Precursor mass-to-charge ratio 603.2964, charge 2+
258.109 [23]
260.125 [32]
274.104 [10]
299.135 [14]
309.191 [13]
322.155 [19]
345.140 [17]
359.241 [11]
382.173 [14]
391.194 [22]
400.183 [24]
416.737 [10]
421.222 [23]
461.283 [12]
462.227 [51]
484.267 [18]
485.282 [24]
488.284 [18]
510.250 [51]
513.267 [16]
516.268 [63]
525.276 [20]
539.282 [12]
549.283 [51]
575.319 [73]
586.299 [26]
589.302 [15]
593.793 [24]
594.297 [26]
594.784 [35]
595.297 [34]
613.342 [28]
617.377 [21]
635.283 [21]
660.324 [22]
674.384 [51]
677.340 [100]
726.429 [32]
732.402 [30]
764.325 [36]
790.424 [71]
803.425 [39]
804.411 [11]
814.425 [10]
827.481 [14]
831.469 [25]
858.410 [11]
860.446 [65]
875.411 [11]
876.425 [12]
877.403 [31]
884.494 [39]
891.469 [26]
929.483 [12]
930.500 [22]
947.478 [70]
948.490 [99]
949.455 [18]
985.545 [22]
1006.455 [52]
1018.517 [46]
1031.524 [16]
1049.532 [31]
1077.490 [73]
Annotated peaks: 594.297 (precursor-H2O++); 594.784 (precursor-NH3++); 635.283 (y5+); 764.325 (y6+); 877.403 (y7+); 1006.455 (y8+); 1077.490 (y9+)
Peptide: KAELEAEMER (0.90)
PTMs: none
Molecular formula: C49H84N14O19S
Precursor mass error: +2.0 ppm
Cleavages seen: 5 of 9
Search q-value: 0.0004
Organism: Myxococcus xanthus
Probably co-isolated: GEASGEVLASER, 2+, precursor 602.79. Ions: 258.109 (b3+); 345.140 (b4+); 391.194 (y3+); 575.319 (y5+); 674.384 (y6+); 803.425 (y7+); 860.446 (y8+); 947.478 (y9+); 1018.517 (y10+)

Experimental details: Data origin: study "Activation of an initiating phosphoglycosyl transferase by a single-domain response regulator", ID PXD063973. This sample is of Myxococcus xanthus DK 1622 origin. Sample details: strain: DK1622 background; material: cells. Peptides were generated by digestion with trypsin. Instrument: Orbitrap Exploris 480 (fragmentation by HCD).